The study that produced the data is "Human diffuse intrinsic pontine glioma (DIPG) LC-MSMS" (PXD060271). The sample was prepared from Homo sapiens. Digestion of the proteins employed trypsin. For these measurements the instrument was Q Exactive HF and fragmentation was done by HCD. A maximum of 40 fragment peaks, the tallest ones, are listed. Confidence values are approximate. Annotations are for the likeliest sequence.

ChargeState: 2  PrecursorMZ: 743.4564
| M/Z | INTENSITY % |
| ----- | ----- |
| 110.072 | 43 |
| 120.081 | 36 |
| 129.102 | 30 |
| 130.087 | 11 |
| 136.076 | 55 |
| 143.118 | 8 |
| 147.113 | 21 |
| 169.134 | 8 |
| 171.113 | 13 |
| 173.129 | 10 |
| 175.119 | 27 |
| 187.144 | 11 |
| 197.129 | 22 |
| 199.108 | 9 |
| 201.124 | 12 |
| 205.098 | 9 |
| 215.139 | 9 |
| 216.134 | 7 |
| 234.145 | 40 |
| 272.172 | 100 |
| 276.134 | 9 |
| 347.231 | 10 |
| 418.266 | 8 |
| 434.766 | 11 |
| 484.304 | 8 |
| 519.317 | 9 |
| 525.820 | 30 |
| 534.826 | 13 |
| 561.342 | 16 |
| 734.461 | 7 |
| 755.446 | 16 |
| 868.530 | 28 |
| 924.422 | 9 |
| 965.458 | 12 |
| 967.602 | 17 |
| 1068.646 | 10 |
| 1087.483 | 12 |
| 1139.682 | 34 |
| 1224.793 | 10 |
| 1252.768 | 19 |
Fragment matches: y1 +K 147.113, y2 +S 234.145, y3 +I 347.231, y4 +A 418.266, y5 +T 519.317, b6 755.446, b7 +L 868.530, b7++ 434.766, b8 +V 967.602, b8++ 484.304, b9 +T 1068.646, b9++ 534.826, b10 +A 1139.682, b11 +I 1252.768, y1-H2O 129.102, y1-NH3 130.087, y2-H2O 216.134, b9-H2O++ 525.820, b10-H2O++ 561.342, int(SL-CO) 173.129, int(SL) 201.124
Leading candidate: IRVE(cam)SLLVTAISK - tentative; or (cam)-IRVESLLVTAISK - speculative